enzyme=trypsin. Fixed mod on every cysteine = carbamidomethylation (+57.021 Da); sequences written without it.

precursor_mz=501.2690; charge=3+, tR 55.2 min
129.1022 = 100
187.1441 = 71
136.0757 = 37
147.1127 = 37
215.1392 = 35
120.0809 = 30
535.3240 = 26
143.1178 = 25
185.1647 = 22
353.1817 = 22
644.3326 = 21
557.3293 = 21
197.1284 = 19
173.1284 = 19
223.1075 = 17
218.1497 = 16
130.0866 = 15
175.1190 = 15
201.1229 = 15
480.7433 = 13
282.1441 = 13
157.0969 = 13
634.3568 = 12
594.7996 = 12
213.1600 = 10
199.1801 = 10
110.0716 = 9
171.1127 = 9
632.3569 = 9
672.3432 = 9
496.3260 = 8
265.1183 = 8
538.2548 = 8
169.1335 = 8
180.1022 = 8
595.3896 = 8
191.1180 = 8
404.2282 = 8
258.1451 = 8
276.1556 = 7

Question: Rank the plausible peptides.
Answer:
1. TLVLDCKDPEIAK (prob. 0.99)

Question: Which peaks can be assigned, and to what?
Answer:
129.1022  y1-H2O
130.0866  y1-NH3
147.1127  y1
187.1441  a2
197.1284  b2-H2O
201.1229  y2-NH3
215.1392  b2
218.1497  y2
480.7433  y8++
538.2548  y9++
557.3293  y5
594.7996  y10++
644.3326  y11++

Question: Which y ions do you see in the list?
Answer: y1, y2, y5, y8, y9, y10 and y11.

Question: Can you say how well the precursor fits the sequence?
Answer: Referenced to the computed m/z of 501.2692, the error is -0.4 ppm.

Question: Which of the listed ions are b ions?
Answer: b2.

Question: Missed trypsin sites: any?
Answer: Missed sites: 1, after K7.